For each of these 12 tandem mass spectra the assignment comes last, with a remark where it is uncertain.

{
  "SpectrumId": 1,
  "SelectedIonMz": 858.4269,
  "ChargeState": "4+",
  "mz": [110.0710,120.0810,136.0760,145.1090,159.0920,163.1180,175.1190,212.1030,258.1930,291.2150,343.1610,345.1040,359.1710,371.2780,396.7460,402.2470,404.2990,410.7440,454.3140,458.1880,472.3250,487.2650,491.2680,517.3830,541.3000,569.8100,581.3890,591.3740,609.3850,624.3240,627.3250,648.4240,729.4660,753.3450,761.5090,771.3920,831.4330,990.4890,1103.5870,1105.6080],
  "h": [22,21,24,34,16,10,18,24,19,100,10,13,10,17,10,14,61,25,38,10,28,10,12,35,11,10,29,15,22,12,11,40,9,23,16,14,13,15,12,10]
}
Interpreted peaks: {"175.12": "y1 +R", "831.43": "y7", "258.19": "b1 +(+144.10)-L", "487.27": "b3 +ND", "624.32": "b4 +H", "771.39": "b5 +F", "491.27": "b7^2 +PL", "359.17": "y3-NH3", "110.07": "imm(H)", "120.08": "imm(F)", "159.09": "imm(W)", "145.11": "intact tag"}
Match: (+144.10)-LNDHFPLVVWQTGSGTQTNM(+15.99)NVNEVISNR, 0.90
Mods: an iTRAQ 4-plex tag on the N-terminus and oxidation on M20

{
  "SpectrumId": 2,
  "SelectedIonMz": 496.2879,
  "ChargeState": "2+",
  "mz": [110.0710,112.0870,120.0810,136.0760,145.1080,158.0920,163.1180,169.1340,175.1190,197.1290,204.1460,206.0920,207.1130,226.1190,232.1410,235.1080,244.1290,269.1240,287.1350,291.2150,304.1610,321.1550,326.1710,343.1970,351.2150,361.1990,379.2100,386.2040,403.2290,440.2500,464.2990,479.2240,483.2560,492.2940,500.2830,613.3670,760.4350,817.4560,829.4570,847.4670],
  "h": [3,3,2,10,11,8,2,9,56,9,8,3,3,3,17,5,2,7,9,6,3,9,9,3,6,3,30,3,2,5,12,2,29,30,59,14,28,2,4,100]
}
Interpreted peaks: {"175.12": "y1 +R", "304.16": "y2 +E", "403.23": "y3 +V", "500.28": "y4 +P", "613.37": "y5 +I", "760.44": "y6 +F", "232.14": "b1 +(+144.10)-S", "379.21": "b2 +F", "492.29": "b3 +I", "817.46": "b6 +PVE", "158.09": "y1-NH3", "287.14": "y2-NH3", "386.20": "y3-NH3", "483.26": "y4-NH3", "361.20": "b2-H2O", "204.15": "a1", "351.22": "a2", "464.30": "a3", "169.13": "int PV-CO", "197.13": "int PV", "326.17": "int PVE", "112.09": "imm(R-NH3)", "120.08": "imm(F)", "145.11": "intact tag"}
Match: (+144.10)-SFIPVER, 0.99
Mods: an iTRAQ 4-plex tag on the N-terminus

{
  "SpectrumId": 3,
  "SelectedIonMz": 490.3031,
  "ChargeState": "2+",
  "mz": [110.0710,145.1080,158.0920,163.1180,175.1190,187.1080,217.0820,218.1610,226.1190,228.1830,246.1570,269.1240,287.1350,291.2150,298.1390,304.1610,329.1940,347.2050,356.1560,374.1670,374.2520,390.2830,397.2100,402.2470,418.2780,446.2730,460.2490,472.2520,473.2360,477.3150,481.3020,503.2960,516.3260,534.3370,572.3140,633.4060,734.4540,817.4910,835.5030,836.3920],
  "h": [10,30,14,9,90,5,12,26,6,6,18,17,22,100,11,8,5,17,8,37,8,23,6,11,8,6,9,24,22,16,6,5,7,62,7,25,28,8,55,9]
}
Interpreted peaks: {"291.22": "y1 +K(+144.10)", "390.28": "y2 +V", "477.32": "y3 +S", "534.34": "y4 +G", "633.41": "y5 +V", "734.45": "y6 +T", "246.16": "b1 +(+144.10)-T", "347.21": "b2 +T", "446.27": "b3 +V", "503.30": "b4 +G", "516.33": "y4-H2O", "329.19": "b2-H2O", "572.31": "b5-H2O", "218.16": "a1", "418.28": "a3", "481.30": "precursor-H2O^2", "187.11": "int SV", "145.11": "intact tag"}
Match: (+144.10)-TTVGSVK(+144.10), 0.99
Mods: an iTRAQ 4-plex tag on the N-terminus and an iTRAQ 4-plex tag on K7

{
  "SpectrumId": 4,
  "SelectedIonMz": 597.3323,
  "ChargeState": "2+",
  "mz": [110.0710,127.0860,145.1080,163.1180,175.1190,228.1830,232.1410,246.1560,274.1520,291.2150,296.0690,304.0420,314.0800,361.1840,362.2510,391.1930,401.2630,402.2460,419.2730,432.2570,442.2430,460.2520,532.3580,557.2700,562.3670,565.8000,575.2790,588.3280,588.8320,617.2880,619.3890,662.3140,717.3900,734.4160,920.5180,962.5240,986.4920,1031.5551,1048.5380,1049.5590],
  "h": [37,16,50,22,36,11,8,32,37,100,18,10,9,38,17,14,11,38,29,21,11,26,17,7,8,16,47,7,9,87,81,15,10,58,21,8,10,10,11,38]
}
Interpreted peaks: {"291.22": "y1 +K(+144.10)", "562.37": "y4 +TLG", "619.39": "y5 +G", "920.52": "y8 +TAE", "274.15": "b1 +(+144.10)-E", "575.28": "b4 +TAE", "557.27": "b4-H2O", "246.16": "a1", "588.33": "precursor-H2O^2", "145.11": "intact tag", "588.83": "precursor-H2O^2 isotope"}
Match: (+144.10)-ETAEGTLGK(+144.10), 0.35; (+144.10)-ETAGETLGK(+144.10), 0.25; (+144.10)-TAEEVTQK(+144.10), 0.15; something else, 0.25

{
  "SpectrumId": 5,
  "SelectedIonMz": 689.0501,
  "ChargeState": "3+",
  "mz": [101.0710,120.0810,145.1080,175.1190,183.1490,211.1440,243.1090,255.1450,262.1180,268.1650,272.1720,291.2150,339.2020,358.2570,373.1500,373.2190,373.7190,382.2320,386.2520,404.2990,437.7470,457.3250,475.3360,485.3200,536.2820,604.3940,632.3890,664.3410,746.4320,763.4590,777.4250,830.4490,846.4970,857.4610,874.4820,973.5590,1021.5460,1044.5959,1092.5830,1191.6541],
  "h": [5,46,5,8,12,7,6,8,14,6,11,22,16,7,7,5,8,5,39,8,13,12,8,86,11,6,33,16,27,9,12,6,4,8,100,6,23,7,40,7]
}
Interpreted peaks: {"175.12": "y1 +R", "272.17": "y2 +P", "373.22": "y3 +T", "536.28": "y4 +Y", "664.34": "y5 +Q", "777.43": "y6 +L", "437.75": "y7^2 +P", "1021.55": "y8 +F", "1092.58": "y9 +A", "386.25": "b3 +(+144.10)-LGA", "485.32": "b4 +V", "632.39": "b5 +F", "746.43": "b6 +N", "874.48": "b7 +Q", "973.56": "b8 +V", "1044.60": "b9 +A", "1191.65": "b10 +F", "255.15": "y2-NH3", "857.46": "b7-NH3", "358.26": "a3", "457.33": "a4", "604.39": "a5", "846.50": "a7", "183.15": "int PL-CO", "211.14": "int PL", "243.11": "int NQ", "262.12": "int FN", "339.20": "int PLQ", "101.07": "imm(Q)", "120.08": "imm(F)", "145.11": "intact tag"}
Match: (+144.10)-LGAVFNQVAFPLQYTPR, 0.99
Mods: an iTRAQ 4-plex tag on the N-terminus

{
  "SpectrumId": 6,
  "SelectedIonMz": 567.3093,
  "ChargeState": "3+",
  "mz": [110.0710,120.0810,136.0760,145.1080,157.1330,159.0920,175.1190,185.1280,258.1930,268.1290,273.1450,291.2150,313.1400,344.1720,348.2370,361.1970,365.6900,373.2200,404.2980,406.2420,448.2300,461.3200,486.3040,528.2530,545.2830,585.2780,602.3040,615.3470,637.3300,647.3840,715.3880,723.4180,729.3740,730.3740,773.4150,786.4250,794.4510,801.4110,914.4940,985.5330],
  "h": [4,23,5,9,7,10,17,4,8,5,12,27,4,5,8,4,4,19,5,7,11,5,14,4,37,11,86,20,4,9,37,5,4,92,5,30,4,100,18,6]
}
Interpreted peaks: {"175.12": "y1 +R", "361.20": "y2 +W", "448.23": "y3 +S", "545.28": "y4 +P", "273.15": "y4^2", "602.30": "y5 +G", "715.39": "y6 +L", "786.43": "y7 +A", "258.19": "b1 +(+144.10)-I", "373.22": "b2 +D", "486.30": "b3 +L", "615.35": "b4 +E", "730.37": "b5 +D", "801.41": "b6 +A", "914.49": "b7 +L", "985.53": "b8 +A", "344.17": "y2-NH3", "528.25": "y4-NH3", "585.28": "y5-NH3", "773.42": "a6", "157.13": "int AL-CO", "185.13": "int AL", "159.09": "imm(W)", "145.11": "intact tag"}
Match: (+144.10)-IDLEDALALGPSWR, 0.99
Mods: an iTRAQ 4-plex tag on the N-terminus

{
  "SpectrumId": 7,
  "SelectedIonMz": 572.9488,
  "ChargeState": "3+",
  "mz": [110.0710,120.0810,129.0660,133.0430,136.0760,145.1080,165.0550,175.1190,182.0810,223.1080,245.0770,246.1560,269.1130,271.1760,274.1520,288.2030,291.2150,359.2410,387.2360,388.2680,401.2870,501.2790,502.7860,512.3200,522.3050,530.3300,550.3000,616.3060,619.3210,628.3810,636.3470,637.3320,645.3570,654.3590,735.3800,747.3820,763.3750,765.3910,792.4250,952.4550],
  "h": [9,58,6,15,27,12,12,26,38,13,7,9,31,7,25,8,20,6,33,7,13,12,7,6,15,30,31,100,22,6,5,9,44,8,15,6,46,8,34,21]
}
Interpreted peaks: {"175.12": "y1 +R", "288.20": "y2 +I", "401.29": "y3 +L", "530.33": "y4 +E", "645.36": "y5 +D", "792.43": "y6 +F", "952.46": "y7 +C(+57.02)", "274.15": "b1 +(+144.10)-E", "387.24": "b2 +L", "550.30": "b3 +Y", "637.33": "b4 +S", "765.39": "b5 +Q", "271.18": "y2-NH3", "512.32": "y4-H2O", "619.32": "b4-H2O", "747.38": "b5-H2O", "246.16": "a1", "359.24": "a2", "522.31": "a3", "245.08": "int DE", "120.08": "imm(F)", "133.04": "imm(C(cam))", "136.08": "imm(Y)", "145.11": "intact tag"}
Match: (+144.10)-ELYSQC(+57.02)FDELIR, 0.99
Mods: an iTRAQ 4-plex tag on the N-terminus and carbamidomethylation on C6

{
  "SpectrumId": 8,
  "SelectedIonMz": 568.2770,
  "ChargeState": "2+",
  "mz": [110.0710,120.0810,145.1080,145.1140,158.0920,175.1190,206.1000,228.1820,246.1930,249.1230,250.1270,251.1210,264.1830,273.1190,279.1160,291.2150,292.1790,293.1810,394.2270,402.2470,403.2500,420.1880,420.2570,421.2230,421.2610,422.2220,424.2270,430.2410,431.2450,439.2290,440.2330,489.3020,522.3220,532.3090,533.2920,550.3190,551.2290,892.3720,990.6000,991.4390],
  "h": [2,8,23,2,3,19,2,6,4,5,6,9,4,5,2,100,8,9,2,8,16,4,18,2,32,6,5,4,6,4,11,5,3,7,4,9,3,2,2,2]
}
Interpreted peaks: {"175.12": "y1 +R", "892.37": "y7", "430.24": "b3 +(+144.10)-VGE", "158.09": "y1-NH3", "402.25": "a3", "110.07": "imm(H)", "120.08": "imm(F)", "145.11": "intact tag"}
Match: (+144.10)-VGEFC(+57.02)HSR, 0.90
Mods: an iTRAQ 4-plex tag on the N-terminus and carbamidomethylation on C5

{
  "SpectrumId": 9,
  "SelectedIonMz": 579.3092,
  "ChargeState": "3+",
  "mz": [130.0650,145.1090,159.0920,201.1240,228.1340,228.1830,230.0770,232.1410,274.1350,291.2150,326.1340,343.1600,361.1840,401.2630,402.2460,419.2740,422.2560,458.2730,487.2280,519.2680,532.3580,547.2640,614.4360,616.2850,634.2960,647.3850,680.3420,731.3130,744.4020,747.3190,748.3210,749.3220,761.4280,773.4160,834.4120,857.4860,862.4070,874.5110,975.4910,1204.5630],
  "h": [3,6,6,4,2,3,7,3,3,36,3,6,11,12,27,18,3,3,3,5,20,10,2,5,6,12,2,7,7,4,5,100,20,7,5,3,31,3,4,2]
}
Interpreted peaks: {"291.22": "y1 +K(+144.10)", "419.27": "y2 +Q", "532.36": "y3 +L", "647.39": "y4 +D", "761.43": "y5 +N", "874.51": "y6 +L", "232.14": "b1 +(+144.10)-S", "361.18": "b2 +E", "547.26": "b3 +W", "634.30": "b4 +S", "749.32": "b5 +D", "862.41": "b6 +L", "975.49": "b7 +L", "1204.56": "b9 +ND", "401.26": "y2-H2O", "402.25": "y2-NH3", "744.40": "y5-NH3", "857.49": "y6-NH3", "616.29": "b4-H2O", "731.31": "b5-H2O", "519.27": "a3", "834.41": "a6", "228.13": "int LN", "230.08": "int ND", "343.16": "int LND", "159.09": "imm(W)", "145.11": "intact tag"}
Match: (+144.10)-SEWSDLLNDLQK(+144.10), 0.99
Mods: an iTRAQ 4-plex tag on the N-terminus and an iTRAQ 4-plex tag on K12

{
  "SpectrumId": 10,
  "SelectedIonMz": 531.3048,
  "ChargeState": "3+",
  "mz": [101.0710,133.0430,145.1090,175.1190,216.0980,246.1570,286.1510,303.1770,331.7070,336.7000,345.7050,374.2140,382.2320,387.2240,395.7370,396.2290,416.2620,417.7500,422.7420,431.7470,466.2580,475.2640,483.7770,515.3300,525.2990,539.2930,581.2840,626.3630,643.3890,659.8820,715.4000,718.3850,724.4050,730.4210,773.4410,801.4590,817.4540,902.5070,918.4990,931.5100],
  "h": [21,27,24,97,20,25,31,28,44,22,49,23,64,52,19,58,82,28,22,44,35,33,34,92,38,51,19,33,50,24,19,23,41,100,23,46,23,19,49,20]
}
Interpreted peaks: {"175.12": "y1 +R", "303.18": "y2 +Q", "416.26": "y3 +L", "515.33": "y4 +V", "643.39": "y5 +Q", "730.42": "y6 +S", "801.46": "y7 +A", "902.51": "y8 +T", "659.88": "y11^2 +K(+144.10)GS", "345.71": "b4^2", "396.23": "b5^2 +T", "431.75": "b6^2 +A", "475.26": "b7^2 +S", "539.29": "b8^2 +Q", "286.15": "y2-NH3", "626.36": "y5-NH3", "336.70": "b4-H2O^2", "773.44": "b5-H2O", "387.22": "b5-H2O^2", "422.74": "b6-H2O^2", "931.51": "b7-H2O", "466.26": "b7-H2O^2", "246.16": "a1", "525.30": "precursor-H2O^3", "216.10": "int SQ", "101.07": "imm(Q)", "145.11": "intact tag"}
Match: (+144.10)-EK(+144.10)GSTASQVLQR, 0.99
Mods: an iTRAQ 4-plex tag on the N-terminus and an iTRAQ 4-plex tag on K2

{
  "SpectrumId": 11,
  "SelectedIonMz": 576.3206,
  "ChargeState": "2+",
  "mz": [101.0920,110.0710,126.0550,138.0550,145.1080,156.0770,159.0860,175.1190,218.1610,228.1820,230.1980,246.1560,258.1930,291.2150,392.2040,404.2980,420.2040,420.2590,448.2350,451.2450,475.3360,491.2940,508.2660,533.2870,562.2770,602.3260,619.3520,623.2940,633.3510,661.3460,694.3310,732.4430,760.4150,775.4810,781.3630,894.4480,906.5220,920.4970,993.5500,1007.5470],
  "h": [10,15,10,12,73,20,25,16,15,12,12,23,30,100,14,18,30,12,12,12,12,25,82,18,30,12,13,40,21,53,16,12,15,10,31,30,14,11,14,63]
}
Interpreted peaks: {"291.22": "y1 +K(+144.10)", "420.26": "y2 +E", "491.29": "y3 +A", "619.35": "y4 +Q", "732.44": "y5 +L", "920.50": "y7 +GM", "420.20": "b3 +(+144.10)-SGM", "533.29": "b4 +L", "661.35": "b5 +Q", "602.33": "y4-NH3", "392.20": "a3", "633.35": "a5", "145.11": "intact tag"}
Match: (+144.10)-SGMLQAEK(+144.10), 0.99
Mods: an iTRAQ 4-plex tag on the N-terminus and an iTRAQ 4-plex tag on K8

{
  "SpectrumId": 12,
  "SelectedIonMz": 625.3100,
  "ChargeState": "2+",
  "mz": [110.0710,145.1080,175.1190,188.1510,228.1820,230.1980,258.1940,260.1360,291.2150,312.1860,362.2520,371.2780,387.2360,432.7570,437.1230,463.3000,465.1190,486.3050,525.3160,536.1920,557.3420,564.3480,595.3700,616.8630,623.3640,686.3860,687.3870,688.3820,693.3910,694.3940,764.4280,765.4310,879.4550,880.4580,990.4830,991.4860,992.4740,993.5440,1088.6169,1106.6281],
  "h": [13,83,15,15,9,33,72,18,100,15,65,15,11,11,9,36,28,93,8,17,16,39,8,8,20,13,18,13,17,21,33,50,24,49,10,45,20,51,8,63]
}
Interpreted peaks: {"175.12": "y1 +R", "990.48": "y8", "260.14": "b1 +(+144.10)-D", "145.11": "intact tag"}
Match: (+144.10)-DPC(+57.02)IANPYR, 0.90
Mods: an iTRAQ 4-plex tag on the N-terminus and carbamidomethylation on C3

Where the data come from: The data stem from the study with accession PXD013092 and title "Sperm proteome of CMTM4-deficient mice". Organism(s): Mus musculus. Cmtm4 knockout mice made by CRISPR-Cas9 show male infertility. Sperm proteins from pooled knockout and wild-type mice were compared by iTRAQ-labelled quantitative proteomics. Conditions of this sample: material: sperm; itraq mix: Cmtm4 knockout and wild type. Enzymatic digestion was performed using trypsin. Spectrometer: Q Exactive.